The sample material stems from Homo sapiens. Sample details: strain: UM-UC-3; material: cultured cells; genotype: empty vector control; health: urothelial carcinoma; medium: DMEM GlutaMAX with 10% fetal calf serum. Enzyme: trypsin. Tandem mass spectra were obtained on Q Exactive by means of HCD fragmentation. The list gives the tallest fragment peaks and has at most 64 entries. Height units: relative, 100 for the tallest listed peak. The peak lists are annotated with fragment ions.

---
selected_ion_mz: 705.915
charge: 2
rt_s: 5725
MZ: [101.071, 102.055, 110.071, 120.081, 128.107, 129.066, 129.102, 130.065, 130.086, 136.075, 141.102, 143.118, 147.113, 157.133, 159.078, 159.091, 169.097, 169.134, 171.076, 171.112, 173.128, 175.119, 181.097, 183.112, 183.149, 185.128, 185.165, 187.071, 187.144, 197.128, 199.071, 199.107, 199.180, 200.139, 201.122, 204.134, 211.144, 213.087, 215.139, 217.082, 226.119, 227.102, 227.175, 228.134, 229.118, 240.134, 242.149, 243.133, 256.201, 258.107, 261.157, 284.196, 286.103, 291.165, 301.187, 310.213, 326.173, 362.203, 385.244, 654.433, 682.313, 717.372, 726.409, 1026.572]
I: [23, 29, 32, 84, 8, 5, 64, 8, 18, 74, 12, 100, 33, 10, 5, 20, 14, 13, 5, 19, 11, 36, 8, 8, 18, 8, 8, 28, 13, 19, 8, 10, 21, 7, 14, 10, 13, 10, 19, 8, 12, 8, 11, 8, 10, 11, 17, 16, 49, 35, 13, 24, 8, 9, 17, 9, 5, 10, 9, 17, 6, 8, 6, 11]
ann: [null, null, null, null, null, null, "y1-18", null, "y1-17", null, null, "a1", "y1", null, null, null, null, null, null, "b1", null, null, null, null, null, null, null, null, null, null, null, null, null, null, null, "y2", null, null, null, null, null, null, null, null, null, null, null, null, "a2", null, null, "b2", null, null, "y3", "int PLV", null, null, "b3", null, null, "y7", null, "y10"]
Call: [Carbamidomethyl]-ILTPLVSLDTPGK
Match confidence: 90%
Modified residues: carbamidomethylation on the N-terminus
Formula: C64H111N15O20
Monoisotopic mass: 1409.8130 Da
Intensity explained: 31%
Residues whose order the peaks leave open: P4-V6, S7-T10